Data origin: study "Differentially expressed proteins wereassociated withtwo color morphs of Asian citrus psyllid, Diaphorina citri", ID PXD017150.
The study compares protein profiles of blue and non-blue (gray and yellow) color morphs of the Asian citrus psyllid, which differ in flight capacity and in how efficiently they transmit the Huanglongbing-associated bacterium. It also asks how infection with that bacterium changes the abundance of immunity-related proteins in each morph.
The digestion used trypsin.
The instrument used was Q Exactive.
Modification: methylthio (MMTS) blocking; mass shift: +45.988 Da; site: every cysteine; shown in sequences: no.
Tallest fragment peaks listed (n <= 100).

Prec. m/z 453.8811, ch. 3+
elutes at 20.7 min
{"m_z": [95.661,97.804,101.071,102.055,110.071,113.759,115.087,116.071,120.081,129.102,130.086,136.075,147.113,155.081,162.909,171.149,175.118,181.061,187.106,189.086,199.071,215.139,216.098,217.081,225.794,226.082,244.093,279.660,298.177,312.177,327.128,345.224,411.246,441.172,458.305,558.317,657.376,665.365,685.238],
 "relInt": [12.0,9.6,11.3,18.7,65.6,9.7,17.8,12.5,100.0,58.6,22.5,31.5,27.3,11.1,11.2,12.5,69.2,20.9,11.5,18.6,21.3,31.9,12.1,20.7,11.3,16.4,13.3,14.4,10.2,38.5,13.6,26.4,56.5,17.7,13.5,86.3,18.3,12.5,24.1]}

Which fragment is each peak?
175.118 is y1 +R; 312.177 is y2 +H; 411.246 is y3 +V; 558.317 is y4 +F; 279.660 is y4^2; 657.376 is y5 +V; 244.093 is b2 +QD; 226.082 is b2-H2O; 327.128 is b3-H2O; 441.172 is b4-H2O; 685.238 is b6-H2O; 101.071 is a1; 216.098 is a2; 189.086 is int(DT-CO); 199.071 is int(DT-H2O); 217.081 is int(DT); 102.055 is E immonium; 110.071 is H immonium; 120.081 is F immonium

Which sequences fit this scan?
QDTNEDVFVHR
Confidence in the match: confident, 99%